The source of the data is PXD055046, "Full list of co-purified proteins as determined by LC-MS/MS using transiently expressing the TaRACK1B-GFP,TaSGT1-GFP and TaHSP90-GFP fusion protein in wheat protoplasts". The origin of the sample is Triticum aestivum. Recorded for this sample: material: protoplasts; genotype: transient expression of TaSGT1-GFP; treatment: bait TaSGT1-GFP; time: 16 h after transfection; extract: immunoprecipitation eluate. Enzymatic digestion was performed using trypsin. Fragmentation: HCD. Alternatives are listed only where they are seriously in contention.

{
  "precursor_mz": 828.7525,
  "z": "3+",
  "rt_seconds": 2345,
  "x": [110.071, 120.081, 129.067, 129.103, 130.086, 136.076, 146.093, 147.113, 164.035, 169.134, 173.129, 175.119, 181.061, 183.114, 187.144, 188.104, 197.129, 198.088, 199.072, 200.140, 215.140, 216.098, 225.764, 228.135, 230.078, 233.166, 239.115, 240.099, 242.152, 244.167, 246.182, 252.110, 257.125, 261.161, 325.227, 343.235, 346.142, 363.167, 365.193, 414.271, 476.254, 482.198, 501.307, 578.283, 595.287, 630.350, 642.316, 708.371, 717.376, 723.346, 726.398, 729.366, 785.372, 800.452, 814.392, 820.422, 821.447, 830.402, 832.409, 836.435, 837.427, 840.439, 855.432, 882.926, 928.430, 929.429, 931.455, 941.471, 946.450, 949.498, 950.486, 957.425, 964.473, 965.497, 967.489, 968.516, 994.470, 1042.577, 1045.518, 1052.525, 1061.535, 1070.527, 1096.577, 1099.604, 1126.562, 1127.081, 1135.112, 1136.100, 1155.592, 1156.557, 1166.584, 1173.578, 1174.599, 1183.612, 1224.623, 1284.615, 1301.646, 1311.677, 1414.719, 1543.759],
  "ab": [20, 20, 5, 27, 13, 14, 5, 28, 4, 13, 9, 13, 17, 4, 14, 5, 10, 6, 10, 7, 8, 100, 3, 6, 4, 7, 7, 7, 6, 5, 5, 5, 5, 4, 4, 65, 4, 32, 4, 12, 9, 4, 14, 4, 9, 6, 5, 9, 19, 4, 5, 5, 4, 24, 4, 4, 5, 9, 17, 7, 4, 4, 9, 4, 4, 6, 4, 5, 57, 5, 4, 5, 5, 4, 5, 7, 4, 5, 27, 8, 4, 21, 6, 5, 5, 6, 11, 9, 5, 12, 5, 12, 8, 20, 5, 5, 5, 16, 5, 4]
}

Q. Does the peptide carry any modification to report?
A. No modifications to list.

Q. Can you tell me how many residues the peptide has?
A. Peptide length = 22 residues.

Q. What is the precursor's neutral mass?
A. The m/z less the proton mass (1.00728), all multiplied by 3, is 2483.236 Da.

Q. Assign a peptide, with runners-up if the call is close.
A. SQFILNHTELQQVNDSESAPVK
How sure: 99%

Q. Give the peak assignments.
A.
216.098 → b2
343.235 → y3
946.450 → y9
363.167 → b3
147.113 → y1
1045.518 → y10
129.103 → y1-H2O
1070.527 → b9
1183.612 → b10
120.081 → imm(F)
110.071 → imm(H)
717.376 → y7
832.409 → y8
1311.677 → b11
501.307 → y5
169.134 → int PV-CO
130.086 → y1-NH3
1173.578 → y11
414.271 → y4
1156.557 → y11-NH3
197.129 → int PV
199.072 → b2-NH3
476.254 → b4
1052.525 → b9-H2O
239.115 → int HT
200.140 → int LN-CO
233.166 → int FI-CO
242.152 → y5-H2O++
228.135 → int LN
630.350 → y6
929.429 → y9-NH3
198.088 → b2-H2O
252.110 → int NH
1284.615 → y12-NH3
1126.562 → y20-NH3++
257.125 → int QQ
642.316 → y12-H2O++
1301.646 → y12
188.104 → a2
246.182 → y2
1166.584 → b10-NH3
1414.719 → y13
365.193 → int LNH
928.430 → y9-H2O
882.926 → y16-NH3++
230.078 → int ND
578.283 → y11-H2O++
1061.535 → y19++
261.161 → int FI
1543.759 → y14
814.392 → y8-H2O
346.142 → b3-NH3
482.198 → int NHTE
840.439 → b7
325.227 → y3-H2O